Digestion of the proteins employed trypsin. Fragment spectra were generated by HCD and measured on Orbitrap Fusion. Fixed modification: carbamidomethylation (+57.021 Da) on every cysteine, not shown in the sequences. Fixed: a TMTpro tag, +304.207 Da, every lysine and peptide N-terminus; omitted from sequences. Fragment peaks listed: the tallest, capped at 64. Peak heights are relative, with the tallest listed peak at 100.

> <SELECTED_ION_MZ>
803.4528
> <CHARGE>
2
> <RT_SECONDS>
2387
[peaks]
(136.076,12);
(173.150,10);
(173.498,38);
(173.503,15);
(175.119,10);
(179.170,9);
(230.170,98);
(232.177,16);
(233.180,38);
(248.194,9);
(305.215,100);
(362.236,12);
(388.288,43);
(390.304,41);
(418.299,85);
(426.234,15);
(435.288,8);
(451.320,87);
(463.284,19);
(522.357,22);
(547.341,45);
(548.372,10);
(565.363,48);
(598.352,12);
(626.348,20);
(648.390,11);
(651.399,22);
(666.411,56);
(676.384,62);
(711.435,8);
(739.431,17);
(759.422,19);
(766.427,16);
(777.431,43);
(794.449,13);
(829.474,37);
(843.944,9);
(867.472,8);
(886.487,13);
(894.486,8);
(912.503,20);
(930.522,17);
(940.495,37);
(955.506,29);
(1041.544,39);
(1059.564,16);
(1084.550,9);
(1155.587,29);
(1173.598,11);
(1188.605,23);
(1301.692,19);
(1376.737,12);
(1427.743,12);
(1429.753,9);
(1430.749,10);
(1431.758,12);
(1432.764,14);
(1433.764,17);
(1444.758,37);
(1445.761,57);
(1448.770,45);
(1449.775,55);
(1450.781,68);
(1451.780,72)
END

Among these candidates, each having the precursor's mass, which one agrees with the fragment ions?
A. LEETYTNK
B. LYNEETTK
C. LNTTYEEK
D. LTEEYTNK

It's A: LEETYTNK. The counts of b and y ions that match are 14 for A, 4 for B, 4 for C and 11 for D.

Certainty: near certain, 99%
Fragment assignments: {"immonium Y": 136.076, "tag ion": 305.215, "a(1)": 390.304, "b(1)": 418.299, "y(1)": 451.320, "b(2)": 547.341, "y(2)": 565.363, "a(3)": 648.390, "y(3)": 666.411, "b(3)": 676.384, "b(4)-H2O": 759.422, "b(4)": 777.431, "prec-H2O²⁺": 794.449, "y(4)": 829.474, "y(5)-H2O": 912.503, "y(5)": 930.522, "b(5)": 940.495, "b(6)": 1041.544, "y(6)": 1059.564, "b(7)": 1155.587, "y(7)": 1188.605}